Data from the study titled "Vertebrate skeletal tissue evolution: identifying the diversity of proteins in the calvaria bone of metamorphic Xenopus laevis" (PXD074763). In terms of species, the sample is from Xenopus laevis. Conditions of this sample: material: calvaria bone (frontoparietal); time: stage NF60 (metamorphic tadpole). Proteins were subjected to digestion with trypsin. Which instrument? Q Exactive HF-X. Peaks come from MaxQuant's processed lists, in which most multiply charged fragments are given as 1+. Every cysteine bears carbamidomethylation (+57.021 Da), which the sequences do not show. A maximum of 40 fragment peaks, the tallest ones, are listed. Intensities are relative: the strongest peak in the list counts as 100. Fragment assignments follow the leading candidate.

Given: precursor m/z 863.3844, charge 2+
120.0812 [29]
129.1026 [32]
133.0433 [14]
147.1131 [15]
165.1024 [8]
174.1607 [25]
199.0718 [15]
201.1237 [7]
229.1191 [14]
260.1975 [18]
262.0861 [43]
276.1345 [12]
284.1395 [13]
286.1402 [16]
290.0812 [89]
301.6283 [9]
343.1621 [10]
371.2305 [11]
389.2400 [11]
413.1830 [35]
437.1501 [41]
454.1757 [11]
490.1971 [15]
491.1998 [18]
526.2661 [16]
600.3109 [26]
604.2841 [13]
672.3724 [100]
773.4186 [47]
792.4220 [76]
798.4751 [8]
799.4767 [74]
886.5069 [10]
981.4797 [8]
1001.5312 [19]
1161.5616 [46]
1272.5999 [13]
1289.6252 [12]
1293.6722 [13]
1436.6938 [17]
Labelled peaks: [(147.1131, "y1 +K"), (260.1975, "y2 +I"), (389.2400, "y3 +E"), (672.3724, "y5 +PW"), (773.4186, "y6 +T"), (886.5069, "y7 +I"), (1001.5312, "y8 +D"), (1161.5616, "y9 +C"), (1289.6252, "y10 +Q"), (1436.6938, "y11 +F"), (290.0812, "b2 +CE"), (437.1501, "b3 +F"), (129.1026, "y1-H2O"), (371.2305, "y3-H2O"), (1272.5999, "y10-NH3"), (133.0433, "a1"), (262.0861, "a2"), (201.1237, "internal DI-CO"), (229.1191, "internal DI"), (276.1345, "internal FQ"), (284.1395, "internal PW"), (413.1830, "internal PWE"), (490.1971, "internal CDIT"), (526.2661, "internal PWEI"), (120.0812, "imm(F)")]
Leading candidate: CEFQCDITPWEIK
Est. probability: 99%
Runners-up: none
Calculated mass: 1724.7538 Da
Explained intensity: 67%
Bond coverage: 10 of 12
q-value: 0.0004
Neutral mass: 1724.754 Da